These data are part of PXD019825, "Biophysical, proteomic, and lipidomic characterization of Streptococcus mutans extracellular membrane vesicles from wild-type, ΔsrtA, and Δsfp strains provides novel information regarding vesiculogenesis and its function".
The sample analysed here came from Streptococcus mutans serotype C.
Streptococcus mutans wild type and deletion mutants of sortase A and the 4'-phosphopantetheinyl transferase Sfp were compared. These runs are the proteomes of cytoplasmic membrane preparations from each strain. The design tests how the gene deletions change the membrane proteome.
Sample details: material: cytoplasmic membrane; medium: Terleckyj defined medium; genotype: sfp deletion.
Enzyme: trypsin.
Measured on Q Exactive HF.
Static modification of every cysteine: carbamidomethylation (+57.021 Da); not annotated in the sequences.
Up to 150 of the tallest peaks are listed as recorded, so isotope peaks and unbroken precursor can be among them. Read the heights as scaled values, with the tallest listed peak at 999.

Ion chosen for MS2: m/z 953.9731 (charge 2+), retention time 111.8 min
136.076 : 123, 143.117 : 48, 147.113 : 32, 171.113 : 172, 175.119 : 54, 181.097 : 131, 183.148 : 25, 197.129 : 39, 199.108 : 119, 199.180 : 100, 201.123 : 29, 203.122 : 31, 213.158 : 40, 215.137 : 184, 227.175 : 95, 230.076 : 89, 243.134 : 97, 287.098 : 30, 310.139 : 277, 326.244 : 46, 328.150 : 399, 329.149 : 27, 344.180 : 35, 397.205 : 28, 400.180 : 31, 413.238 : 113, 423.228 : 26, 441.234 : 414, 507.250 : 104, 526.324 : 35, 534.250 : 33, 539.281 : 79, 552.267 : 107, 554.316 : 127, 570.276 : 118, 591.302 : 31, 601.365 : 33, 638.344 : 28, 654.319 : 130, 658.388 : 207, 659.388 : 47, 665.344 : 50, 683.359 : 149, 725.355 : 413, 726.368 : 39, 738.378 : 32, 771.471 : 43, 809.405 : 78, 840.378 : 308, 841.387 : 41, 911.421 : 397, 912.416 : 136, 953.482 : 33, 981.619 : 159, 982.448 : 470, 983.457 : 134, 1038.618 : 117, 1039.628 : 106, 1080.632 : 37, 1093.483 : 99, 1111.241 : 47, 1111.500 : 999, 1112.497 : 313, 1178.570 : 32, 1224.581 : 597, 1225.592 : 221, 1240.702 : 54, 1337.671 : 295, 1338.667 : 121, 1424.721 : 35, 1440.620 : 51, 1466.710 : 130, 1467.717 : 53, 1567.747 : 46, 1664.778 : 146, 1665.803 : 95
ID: EIPTELIEAADAFGSTSR
Probability: 0.99
Not ruled out: none close
PTMs: none
Monoisotopic mass: 1905.9320 Da
Precursor error: -0.2 ppm
Backbone bonds with an ion: 13 of 17
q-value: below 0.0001
Protein match: ABC transporter permease/substrate binding protein (IGS65_002940, A0AAX1K4T5)
Position in protein: 181-198
Taxon: Streptococcus mutans
Neutral mass: 1905.932 Da
Peaks accounted for:
171.113: int. PT-28
175.119: y(1)
181.097: int. PT-18
199.108: int. PT
199.180: int. LI-28
215.137: a(2)
227.175: int. LI
243.134: b(2)
310.139: int. PTE-18
328.150: int. PTE
344.180: int. TEL
413.238: a(4)
423.228: b(4)-18
441.234: b(4)
507.250: y(5)
552.267: b(5)-18
554.316: int. PTELI
570.276: b(5)
654.319: y(6)
665.344: b(6)-18
683.359: b(6)
725.355: y(7)
840.378: y(8)
841.387: y(8) M+1
911.421: y(9)
982.448: y(10)
983.457: y(10) M+1
1093.483: y(11)-18
1111.500: y(11)
1112.497: y(11) M+1
1224.581: y(12)
1225.592: y(12) M+1
1337.671: y(13)
1338.667: y(13) M+1
1466.710: y(14)
1467.717: y(14) M+1
1567.747: y(15)